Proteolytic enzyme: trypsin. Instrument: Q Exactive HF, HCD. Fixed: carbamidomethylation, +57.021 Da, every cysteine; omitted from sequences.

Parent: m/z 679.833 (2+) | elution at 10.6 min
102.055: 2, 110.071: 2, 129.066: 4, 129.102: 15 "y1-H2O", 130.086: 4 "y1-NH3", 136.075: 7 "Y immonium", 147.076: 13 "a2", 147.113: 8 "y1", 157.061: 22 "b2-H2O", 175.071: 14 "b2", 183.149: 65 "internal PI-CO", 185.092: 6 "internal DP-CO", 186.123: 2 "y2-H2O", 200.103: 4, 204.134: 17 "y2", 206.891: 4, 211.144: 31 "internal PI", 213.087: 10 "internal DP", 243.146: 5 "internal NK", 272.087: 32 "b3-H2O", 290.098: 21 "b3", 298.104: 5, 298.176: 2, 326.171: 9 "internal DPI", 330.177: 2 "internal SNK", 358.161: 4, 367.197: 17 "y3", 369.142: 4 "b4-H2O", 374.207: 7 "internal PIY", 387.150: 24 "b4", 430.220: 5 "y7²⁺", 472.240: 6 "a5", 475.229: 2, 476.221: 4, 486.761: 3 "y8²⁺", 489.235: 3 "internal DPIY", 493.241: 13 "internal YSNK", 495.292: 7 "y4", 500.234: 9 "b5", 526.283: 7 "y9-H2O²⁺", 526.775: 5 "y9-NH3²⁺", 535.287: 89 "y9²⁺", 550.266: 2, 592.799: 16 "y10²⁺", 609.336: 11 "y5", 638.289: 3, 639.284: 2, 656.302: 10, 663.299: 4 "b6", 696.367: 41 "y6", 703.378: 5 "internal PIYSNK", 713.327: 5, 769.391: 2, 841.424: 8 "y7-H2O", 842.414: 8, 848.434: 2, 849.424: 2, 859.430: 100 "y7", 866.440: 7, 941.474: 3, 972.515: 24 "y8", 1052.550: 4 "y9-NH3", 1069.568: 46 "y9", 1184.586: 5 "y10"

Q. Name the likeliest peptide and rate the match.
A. SSDPIYSNKYGK (confidence 99%)